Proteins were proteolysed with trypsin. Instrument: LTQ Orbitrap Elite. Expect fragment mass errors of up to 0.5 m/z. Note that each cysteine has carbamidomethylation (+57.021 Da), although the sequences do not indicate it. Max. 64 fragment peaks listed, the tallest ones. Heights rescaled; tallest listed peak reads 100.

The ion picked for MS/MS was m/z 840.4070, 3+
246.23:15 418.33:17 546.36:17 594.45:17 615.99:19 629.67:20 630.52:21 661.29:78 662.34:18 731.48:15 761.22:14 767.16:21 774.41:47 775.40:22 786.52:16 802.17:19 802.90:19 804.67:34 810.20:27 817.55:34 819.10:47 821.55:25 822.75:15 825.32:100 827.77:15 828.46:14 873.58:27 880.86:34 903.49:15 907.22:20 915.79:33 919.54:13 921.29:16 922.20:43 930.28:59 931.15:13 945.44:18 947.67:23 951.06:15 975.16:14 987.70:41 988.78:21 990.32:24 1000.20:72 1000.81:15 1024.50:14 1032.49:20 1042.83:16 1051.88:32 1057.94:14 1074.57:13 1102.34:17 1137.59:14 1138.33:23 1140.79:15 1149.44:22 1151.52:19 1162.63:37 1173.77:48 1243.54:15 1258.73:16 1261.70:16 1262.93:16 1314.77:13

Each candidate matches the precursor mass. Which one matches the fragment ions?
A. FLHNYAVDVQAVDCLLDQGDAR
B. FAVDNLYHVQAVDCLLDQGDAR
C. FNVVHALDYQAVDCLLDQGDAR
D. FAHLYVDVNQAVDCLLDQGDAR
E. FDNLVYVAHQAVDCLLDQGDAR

Answer: D
Looking at matched b and y ions, we get 15 for A, 16 for B, 15 for C, 18 for D and 16 for E.

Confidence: 99%
Peak labels:
246.23 y2
418.33 y4
546.36 y5
661.29 y6
774.41 y7
1162.63 y10
1261.70 y11
1151.52 y20^2
731.48 b6
945.44 b8
594.45 b10^2
1258.73 b11
873.58 b15^2
930.28 b16^2
987.70 b17^2
1051.88 b18^2
1137.59 b20^2
828.46 b7-H2O or y15-H2O^2
662.34 y6 iso1
775.40 y7 iso1